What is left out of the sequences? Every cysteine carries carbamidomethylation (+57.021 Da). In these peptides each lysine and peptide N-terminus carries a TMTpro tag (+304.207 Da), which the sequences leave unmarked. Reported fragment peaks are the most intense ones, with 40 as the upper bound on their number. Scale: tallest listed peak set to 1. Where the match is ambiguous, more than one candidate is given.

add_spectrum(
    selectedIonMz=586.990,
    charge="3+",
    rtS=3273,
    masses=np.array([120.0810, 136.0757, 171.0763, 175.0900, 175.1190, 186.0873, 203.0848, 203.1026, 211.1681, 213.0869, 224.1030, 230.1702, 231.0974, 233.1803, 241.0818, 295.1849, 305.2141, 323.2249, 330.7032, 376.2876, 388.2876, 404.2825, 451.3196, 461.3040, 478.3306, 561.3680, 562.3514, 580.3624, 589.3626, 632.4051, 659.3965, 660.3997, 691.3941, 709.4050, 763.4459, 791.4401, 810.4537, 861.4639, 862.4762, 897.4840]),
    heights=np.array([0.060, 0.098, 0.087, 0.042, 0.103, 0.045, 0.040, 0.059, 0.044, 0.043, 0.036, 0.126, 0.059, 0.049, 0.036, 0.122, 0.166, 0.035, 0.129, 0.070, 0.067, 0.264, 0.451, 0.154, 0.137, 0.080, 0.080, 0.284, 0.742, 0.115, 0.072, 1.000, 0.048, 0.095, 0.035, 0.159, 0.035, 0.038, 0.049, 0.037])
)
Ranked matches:
1) VGQAMASTEEK, probability 99%
Mods: only the fixed ones | Share of listed intensity explained: 77% | Bond coverage: 10 of 10 | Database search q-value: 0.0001 | From protein: Dolichyl-diphosphooligosaccharide--protein glycosyltransferase subunit STT3A (Stt3a, A0A8I6AND0) | Species: Rattus norvegicus | Order not fixed by the main ion series: none
Annotation:
| m/z | ion |
|---|---|
| 451.3196 | y1 |
| 580.3624 | y2 |
| 709.4050 | y3 |
| 810.4537 | y4 |
| 897.4840 | y5 |
| 404.2825 | b1 |
| 461.3040 | b2 |
| 589.3626 | b3 |
| 660.3997 | b4 |
| 791.4401 | b5 |
| 862.4762 | b6 |
| 562.3514 | y2-18 |
| 691.3941 | y3-18 |
| 376.2876 | a1 |
| 561.3680 | a3 |
| 632.4051 | a4 |
| 763.4459 | a5 |
| 175.0900 | int. AM-28 |
| 186.0873 | int. GQ |
| 203.0848 | int. AM |
| 203.1026 | int. TE-28 |
| 213.0869 | int. TE-18 |
| 231.0974 | int. TE |
| 305.2141 | cleaved tag |

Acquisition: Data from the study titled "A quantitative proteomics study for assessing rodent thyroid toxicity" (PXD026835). The origin of the sample is Rattus norvegicus. The peptides result from digestion with trypsin. Instrument and fragmentation method: Q Exactive HF, HCD.